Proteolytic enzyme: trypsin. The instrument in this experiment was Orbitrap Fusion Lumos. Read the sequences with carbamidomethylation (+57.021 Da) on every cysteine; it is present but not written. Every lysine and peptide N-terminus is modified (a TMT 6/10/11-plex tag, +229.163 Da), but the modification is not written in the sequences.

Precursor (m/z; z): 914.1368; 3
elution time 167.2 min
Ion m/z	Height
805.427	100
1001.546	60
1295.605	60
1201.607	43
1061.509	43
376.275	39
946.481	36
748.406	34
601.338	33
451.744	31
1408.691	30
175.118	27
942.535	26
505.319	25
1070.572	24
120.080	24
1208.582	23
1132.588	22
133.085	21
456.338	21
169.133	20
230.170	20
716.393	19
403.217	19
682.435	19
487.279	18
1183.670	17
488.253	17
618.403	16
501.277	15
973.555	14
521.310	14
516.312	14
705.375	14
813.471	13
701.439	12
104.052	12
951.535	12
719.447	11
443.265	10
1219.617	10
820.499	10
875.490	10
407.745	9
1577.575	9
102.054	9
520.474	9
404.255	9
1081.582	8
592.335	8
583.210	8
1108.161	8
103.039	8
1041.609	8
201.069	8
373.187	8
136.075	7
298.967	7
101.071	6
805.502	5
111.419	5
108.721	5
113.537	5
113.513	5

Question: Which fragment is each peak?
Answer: 175.12 [y1], 516.31 [y4], 716.39 [y6], 946.48 [y8], 1061.51 [y9], 1208.58 [y10], 1295.61 [y11], 1408.69 [y12], 488.25 [b2], 601.34 [b3], 748.41 [b4], 805.43 [b5], 1001.55 [b7], 1132.59 [b8], 1219.62 [b9], 1201.61 [b9-H2O], 973.56 [a7], 102.05 [imm. E], 104.05 [imm. M], 120.08 [imm. F], 230.17 [whole tag]

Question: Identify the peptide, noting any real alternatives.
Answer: EEIFGPVMSILSFDTEAEVLER
Assignment confidence: 99%
Not ruled out: none close

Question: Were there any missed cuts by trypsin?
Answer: Zero.

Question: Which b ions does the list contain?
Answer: b2, b3, b4, b5, b7, b8 and b9.

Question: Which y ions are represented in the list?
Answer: y1, y4, y6, y8, y9, y10, y11 and y12.

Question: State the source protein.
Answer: Aldehyde dehydrogenase domain-containing protein (ALDH9A1, A0ABI7W1L9), residues 369 to 390.